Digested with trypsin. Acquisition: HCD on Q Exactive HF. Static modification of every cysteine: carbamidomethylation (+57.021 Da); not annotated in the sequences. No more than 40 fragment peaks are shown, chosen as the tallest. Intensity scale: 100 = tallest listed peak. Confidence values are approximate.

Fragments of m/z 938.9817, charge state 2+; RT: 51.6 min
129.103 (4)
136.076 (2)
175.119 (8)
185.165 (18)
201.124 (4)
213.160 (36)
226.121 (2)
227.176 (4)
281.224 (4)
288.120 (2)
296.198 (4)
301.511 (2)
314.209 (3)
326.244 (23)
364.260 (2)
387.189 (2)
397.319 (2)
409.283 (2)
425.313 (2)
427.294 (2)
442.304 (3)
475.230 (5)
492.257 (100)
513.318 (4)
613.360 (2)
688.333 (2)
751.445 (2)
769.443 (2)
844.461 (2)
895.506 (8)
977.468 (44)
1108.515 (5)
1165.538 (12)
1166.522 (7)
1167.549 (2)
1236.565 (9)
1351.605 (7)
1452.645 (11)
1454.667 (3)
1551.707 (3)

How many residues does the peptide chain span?
Number of residues: 18.

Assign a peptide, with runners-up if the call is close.
VLLVTDAGMPSVSDPGYR
Estimated confidence: secure

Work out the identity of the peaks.
* 136.076 = immonium Y
* 175.119 = y(1)+
* 185.165 = a(2)+
* 201.124 = int VT
* 213.160 = b(2)+
* 227.176 = int LL
* 288.120 = int TDA
* 296.198 = int LVT-H2O
* 314.209 = int LVT
* 326.244 = b(3)+
* 387.189 = int VTDA
* 397.319 = a(4)+
* 425.313 = b(4)+
* 427.294 = int LLVT
* 475.230 = y(4)-NH3+
* 492.257 = y(4)+
* 751.445 = b(8)-H2O+
* 769.443 = b(8)+
* 977.468 = y(9)+
* 1108.515 = y(10)+
* 1165.538 = y(11)+
* 1236.565 = y(12)+
* 1351.605 = y(13)+
* 1452.645 = y(14)+
* 1551.707 = y(15)+